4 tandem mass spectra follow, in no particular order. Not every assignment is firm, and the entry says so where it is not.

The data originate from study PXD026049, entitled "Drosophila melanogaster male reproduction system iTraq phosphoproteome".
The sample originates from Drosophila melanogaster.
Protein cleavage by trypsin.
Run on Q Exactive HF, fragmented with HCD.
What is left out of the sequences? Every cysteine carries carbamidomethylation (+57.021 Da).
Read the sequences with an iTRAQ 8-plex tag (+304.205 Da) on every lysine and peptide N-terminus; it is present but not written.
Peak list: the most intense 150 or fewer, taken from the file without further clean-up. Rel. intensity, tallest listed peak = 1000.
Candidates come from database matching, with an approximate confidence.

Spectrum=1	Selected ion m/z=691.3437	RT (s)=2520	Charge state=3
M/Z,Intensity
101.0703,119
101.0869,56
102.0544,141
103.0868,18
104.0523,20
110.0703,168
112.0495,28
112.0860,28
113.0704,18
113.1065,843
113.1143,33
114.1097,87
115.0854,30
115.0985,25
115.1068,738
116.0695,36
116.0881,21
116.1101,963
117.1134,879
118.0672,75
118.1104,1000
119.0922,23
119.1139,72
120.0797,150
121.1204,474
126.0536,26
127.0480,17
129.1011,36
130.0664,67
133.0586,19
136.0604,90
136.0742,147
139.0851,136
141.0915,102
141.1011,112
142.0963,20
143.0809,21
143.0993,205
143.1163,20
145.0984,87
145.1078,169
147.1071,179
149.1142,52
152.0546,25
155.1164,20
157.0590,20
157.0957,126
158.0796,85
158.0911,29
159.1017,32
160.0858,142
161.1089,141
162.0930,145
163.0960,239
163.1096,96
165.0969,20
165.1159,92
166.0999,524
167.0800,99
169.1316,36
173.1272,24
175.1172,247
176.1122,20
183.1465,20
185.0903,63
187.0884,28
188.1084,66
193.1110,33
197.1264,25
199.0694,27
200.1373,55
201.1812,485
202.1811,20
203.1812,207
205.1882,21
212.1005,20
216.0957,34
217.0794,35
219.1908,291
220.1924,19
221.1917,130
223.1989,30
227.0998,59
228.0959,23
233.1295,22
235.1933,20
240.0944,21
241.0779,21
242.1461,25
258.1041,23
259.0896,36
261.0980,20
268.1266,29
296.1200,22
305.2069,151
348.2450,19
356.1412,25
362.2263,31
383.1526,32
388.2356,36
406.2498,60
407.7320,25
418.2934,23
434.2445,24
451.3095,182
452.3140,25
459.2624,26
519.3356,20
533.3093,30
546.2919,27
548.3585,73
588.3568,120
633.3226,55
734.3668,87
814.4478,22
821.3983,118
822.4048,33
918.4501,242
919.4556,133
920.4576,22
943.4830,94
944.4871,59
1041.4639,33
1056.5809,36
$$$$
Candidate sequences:
1) TIS(+79.97)PEELPSTSSAAAAR: 90%
Calculated mass: 2071.0141 Da | Mass error: -2.3 ppm | Intensity explained: 51% | Bond coverage: 11 of 16 | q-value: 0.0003 | Neutral mass: 2071.009 Da
What each peak is: imm(E) (102.05), imm(R-17) (112.09), reporter ion (113.11), reporter ion (113.11), reporter ion (114.11), reporter ion (115.11), reporter ion (116.11), reporter ion (117.11), reporter ion (118.11), reporter ion (119.11), reporter ion (121.12), y1-17 (158.09), y3^2+ (159.10), y1 (175.12), whole tag (305.21), b1 (406.25), y5 (459.26), b2 (519.34), y6 (546.29), b3-98 (588.36), y7 (633.32), y8 (734.37), b5-98 (814.45), y9 (821.40), y9 iso1 (822.40), y10 (918.45), y10 iso1 (919.46), y10 iso2 (920.46), b6-98 (943.48), b6-98 iso1 (944.49), b6 (1041.46), b7-98 (1056.58)

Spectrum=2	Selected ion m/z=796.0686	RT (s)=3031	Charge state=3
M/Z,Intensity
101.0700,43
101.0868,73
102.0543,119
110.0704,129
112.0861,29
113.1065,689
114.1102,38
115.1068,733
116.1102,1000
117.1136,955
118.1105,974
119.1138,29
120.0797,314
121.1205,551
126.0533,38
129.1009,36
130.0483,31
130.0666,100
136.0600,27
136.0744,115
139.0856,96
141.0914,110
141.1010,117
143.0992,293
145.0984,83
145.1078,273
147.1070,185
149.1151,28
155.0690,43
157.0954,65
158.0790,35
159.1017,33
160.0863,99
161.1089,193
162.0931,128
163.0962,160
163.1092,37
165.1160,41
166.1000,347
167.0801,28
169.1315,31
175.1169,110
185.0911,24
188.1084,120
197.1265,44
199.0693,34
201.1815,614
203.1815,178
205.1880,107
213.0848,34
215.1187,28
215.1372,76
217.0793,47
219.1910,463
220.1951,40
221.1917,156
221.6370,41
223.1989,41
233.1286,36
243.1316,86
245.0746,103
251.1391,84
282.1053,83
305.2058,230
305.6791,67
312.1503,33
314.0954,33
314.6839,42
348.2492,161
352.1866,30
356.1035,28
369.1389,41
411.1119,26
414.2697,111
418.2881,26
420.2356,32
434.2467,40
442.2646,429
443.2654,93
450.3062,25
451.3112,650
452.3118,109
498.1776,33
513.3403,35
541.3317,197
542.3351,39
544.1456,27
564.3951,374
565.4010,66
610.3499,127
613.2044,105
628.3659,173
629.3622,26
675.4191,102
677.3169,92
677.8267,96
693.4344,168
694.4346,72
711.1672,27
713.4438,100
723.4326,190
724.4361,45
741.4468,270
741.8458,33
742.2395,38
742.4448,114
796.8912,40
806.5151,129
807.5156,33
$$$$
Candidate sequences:
1) HVSLPS(+79.97)DSEDELELK: 70%
2) HVSLPSDS(+79.97)EDELELK: 30%
These differ only in where the modification sits.
Neutral mass: 2385.184 Da
What each peak is (first sequence): imm(E) (102.05), imm(H) (110.07), reporter ion (113.11), reporter ion (114.11), reporter ion (115.11), reporter ion (116.11), reporter ion (117.11), reporter ion (118.11), reporter ion (119.11), reporter ion (121.12), b1^2+ (221.64), whole tag (305.21), b3-18^2+ (305.68), b3^2+ (314.68), a1 (414.27), b1 (442.26), b1 iso1 (443.27), y1 (451.31), y1 iso1 (452.31), a2 (513.34), b2 (541.33), b2 iso1 (542.34), y2 (564.40), y2 iso1 (565.40), b3-18 (610.35), b3 (628.37), y3-18 (675.42), b10-98^2+ (677.32), y3 (693.43), y3 iso1 (694.43), b4-18 (723.43), b4-18 iso1 (724.44), b4 (741.45), b11-98^2+ (741.85), b4 iso1 (742.44), y4 (806.52), y4 iso1 (807.52)

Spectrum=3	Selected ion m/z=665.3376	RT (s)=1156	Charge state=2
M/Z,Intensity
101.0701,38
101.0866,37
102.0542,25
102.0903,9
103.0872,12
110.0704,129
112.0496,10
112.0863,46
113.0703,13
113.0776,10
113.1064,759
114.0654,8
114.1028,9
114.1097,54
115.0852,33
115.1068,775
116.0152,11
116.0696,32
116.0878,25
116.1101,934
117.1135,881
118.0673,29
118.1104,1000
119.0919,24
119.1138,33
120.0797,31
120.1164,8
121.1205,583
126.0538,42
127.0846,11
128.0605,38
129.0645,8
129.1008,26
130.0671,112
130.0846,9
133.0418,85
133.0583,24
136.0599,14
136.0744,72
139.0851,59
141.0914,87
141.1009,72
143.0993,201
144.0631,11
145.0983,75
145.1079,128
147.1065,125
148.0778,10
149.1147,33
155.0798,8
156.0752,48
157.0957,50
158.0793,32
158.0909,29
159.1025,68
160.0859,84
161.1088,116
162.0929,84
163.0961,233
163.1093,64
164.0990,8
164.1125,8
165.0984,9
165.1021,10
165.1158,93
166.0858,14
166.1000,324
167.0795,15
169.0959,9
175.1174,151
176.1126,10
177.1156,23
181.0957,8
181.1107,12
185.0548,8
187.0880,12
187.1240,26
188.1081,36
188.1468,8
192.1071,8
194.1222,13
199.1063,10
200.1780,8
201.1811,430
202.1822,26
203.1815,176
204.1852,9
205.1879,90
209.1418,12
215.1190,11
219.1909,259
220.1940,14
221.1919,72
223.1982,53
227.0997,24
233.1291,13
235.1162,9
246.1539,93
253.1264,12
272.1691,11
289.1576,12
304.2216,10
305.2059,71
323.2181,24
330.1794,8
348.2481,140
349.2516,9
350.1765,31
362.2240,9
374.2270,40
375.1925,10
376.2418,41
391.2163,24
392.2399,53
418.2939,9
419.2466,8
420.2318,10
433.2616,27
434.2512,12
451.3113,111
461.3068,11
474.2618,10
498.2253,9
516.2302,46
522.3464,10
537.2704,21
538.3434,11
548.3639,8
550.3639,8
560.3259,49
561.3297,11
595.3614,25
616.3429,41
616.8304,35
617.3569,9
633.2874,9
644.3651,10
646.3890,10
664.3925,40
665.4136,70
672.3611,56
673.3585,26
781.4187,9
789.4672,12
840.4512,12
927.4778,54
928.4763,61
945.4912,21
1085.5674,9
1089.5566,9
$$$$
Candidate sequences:
1) SVS(+79.97)PTVEAR: 90%
Calculated mass: 1328.6644 Da | Mass error: -2.8 ppm | Intensity explained: 51% | Bond coverage: 6 of 8 | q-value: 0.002 | Neutral mass: 1328.661 Da
What each peak is: imm(E) (102.05), imm(R-17) (112.09), reporter ion (113.11), reporter ion (114.10), reporter ion (114.11), reporter ion (115.11), reporter ion (116.11), reporter ion (117.11), reporter ion (118.11), reporter ion (119.11), reporter ion (120.12), reporter ion (121.12), y1-17 (158.09), y1 (175.12), y2 (246.15), y3 (375.19), b1 (392.24), y4 (474.26), b3-98 (560.33), b3-98 iso1 (561.33), precursor-98^2+ (616.34), y6 (672.36), y6 iso1 (673.36), y8-98 (840.45)

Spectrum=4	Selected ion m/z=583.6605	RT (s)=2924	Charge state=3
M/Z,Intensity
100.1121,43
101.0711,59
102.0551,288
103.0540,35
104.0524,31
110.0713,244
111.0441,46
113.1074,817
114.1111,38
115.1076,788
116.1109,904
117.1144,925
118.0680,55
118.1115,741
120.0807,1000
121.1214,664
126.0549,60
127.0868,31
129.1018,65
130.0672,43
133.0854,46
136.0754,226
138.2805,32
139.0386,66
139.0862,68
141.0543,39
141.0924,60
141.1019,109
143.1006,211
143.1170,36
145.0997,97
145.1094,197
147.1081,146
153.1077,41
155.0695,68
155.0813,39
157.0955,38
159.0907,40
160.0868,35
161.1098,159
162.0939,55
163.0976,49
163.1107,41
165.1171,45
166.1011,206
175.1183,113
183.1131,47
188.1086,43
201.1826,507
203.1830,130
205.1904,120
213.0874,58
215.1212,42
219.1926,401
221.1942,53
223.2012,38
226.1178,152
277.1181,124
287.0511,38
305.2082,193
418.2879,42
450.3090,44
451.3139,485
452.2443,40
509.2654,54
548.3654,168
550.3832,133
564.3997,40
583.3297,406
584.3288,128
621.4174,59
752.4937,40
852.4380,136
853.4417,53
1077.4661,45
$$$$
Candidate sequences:
1) M(+15.99)GLTEFEAVK: 90%
Calculated mass: 1747.9640 Da | Mass error: -2.5 ppm | Intensity explained: 49% | Bond coverage: 6 of 9 | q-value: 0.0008 | Neutral mass: 1747.960 Da
What each peak is: imm(E) (102.06), imm(M) (104.05), reporter ion (113.11), reporter ion (114.11), reporter ion (115.11), reporter ion (116.11), reporter ion (117.11), reporter ion (118.11), reporter ion (121.12), whole tag (305.21), y1 (451.31), b1 (452.24), b2 (509.27), y2 (550.38), y3 (621.42), b5 (852.44), b5 iso1 (853.44)